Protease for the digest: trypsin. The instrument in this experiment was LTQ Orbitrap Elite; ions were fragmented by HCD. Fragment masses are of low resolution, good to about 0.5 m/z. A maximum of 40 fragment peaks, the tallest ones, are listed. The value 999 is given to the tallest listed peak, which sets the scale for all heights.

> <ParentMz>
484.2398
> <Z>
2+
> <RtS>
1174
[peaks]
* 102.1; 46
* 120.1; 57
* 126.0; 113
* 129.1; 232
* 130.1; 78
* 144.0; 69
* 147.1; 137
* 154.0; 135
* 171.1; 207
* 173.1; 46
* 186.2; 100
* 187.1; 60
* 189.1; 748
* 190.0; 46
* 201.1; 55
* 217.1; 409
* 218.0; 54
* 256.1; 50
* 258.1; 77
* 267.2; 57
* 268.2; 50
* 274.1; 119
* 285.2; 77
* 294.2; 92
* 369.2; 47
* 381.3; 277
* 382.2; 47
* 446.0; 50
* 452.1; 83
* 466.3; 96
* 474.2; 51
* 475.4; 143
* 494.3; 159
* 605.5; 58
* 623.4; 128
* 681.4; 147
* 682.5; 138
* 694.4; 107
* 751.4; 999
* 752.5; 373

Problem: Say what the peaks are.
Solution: immonium F 120.1 | y1-H2O 129.1 | y1 147.1 | a2 189.1 | b2 217.1 | b3-H2O 256.1 | b3 274.1 | y2 294.2 | y3 381.3 | y3 iso1 382.2 | b5 474.2 | precursor-H2O++ 475.4 | y4 494.3 | y5 623.4 | y6 694.4 | y7 751.4 | y7 iso1 752.5

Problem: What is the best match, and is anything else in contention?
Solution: SEGAEISFK (confidence 99%)

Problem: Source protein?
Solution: Leucine--tRNA ligase (leuS, B8I1V7, Ruminiclostridium cellulolyticum), residues 224 to 232.

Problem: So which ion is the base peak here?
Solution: The ion y7 gives the peak at m/z 751.4; it corresponds to the last 7 residues (GAEISFK), charge 1+.